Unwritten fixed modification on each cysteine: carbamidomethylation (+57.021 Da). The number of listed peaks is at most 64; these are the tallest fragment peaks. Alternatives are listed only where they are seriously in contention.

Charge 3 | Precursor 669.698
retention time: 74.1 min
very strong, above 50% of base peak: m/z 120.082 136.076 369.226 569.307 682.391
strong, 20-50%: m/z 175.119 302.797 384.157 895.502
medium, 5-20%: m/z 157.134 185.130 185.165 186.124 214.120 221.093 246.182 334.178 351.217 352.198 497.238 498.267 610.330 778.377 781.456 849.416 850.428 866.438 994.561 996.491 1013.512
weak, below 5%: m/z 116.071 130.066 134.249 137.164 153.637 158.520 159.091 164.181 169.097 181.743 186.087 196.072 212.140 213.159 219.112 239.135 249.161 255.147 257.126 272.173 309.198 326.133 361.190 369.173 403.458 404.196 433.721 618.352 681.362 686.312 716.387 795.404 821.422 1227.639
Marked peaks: {"369.226": "y3", "569.307": "y5", "682.391": "y6", "120.082": "immonium F", "136.076": "immonium Y", "895.502": "y8", "175.119": "y1", "384.157": "b3", "352.198": "y3-NH3", "498.267": "y4", "781.456": "y7", "214.120": "internal VN", "186.124": "internal VN-CO", "778.377": "b7-NH3", "866.438": "b8", "334.178": "internal GYL", "994.561": "y9", "157.134": "internal LA-CO", "185.165": "internal VL-CO", "497.238": "b4", "1013.512": "b9", "221.093": "b2", "185.130": "internal LA", "849.416": "b8-NH3", "351.217": "y3-H2O", "610.330": "b5", "996.491": "b9-NH3", "186.087": "internal AN", "272.173": "y2", "361.190": "internal FVN", "255.147": "y2-NH3", "795.404": "b7", "404.196": "internal ANAF", "213.159": "internal VL", "257.126": "internal ANA", "681.362": "b6", "219.112": "internal AF"}
Interpretation: YGYLLANAFVNVLAEPPR
Estimated confidence: 99%
Mods: none
Matched intensity: 84%
Bonds covered: 16 of 17
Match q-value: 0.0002

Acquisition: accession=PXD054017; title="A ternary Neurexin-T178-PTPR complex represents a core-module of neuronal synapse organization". The study's record names Mus musculus and Rattus norvegicus. Proteins were cut into peptides with trypsin. Note that fragmentation was by HCD.